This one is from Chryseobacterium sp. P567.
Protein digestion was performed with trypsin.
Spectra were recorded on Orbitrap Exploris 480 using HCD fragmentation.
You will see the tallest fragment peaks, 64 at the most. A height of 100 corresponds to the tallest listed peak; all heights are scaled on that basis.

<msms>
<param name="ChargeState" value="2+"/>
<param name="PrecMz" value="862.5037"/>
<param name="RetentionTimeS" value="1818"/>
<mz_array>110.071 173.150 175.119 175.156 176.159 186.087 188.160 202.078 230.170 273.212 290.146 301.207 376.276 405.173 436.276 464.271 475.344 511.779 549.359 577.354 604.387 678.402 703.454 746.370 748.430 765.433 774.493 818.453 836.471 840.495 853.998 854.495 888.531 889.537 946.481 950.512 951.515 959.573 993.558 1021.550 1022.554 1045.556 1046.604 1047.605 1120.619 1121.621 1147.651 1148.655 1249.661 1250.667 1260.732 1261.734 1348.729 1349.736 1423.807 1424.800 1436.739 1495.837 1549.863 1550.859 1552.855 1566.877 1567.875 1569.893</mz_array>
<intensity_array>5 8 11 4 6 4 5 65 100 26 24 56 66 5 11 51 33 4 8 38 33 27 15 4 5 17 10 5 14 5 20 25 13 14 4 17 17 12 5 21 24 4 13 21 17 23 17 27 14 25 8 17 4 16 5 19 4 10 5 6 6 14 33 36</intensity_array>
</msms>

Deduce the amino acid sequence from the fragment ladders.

In neutral form, the 2+ precursor at m/z 862.5037 has a mass of 1722.993 Da.

Take water plus a proton (19.018) as the start and read the y series from the C-terminus:
y1 376.276: +357.258 = K(+229.16)
y2 475.344: +99.068 = V
y3 604.387: +129.043 = E
y4 703.454: +99.067 = V
y5 774.493: +71.039 = A
y6 888.531: +114.038 = N
y7 959.573: +71.042 = A
y8 1046.604: +87.031 = S
y9 1147.651: +101.047 = T
y10 1260.732: +113.081 = L/I
y11 1423.807: +163.075 = Y
Final y -> MH+: 300.19 = A with the terminal +229.16

b ions: N-terminus first, starting mass one proton (1.007):
b1 301.207: +300.200 = A with the terminal +229.16
b2 464.271: +163.064 = Y
b3 577.354: +113.083 = L/I
b4 678.402: +101.048 = T
b5 765.433: +87.031 = S
b6 836.471: +71.038 = A
b7 950.512: +114.041 = N
b8 1021.550: +71.038 = A
b9 1120.619: +99.069 = V
b10 1249.661: +129.042 = E
b11 1348.729: +99.068 = V
Remainder from the last b ion to MH+ minus water: 357.26 = K(+229.16)

So the match is [TMT6plex]-AYLTSANAVEVK[TMT6plex], and its mass works out to 1722.992 Da. Telling L from I takes more than these masses.

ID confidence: 99%
Explained peaks: 376.28 (y1), 475.34 (y2), 604.39 (y3), 703.45 (y4), 774.49 (y5), 888.53 (y6), 959.57 (y7), 1046.60 (y8), 1147.65 (y9), 1260.73 (y10), 1423.81 (y11), 301.21 (b1), 464.27 (b2), 577.35 (b3), 678.40 (b4), 765.43 (b5), 836.47 (b6), 950.51 (b7), 1021.55 (b8), 1120.62 (b9), 1249.66 (b10), 1348.73 (b11), 818.45 (b6-H2O), 273.21 (a1), 436.28 (a2), 549.36 (a3), 993.56 (a8), 186.09 (int. AN), 230.17 (intact tag), 889.54 (y6 isotope), 951.52 (b7 isotope), 1022.55 (b8 isotope), 1121.62 (b9 isotope)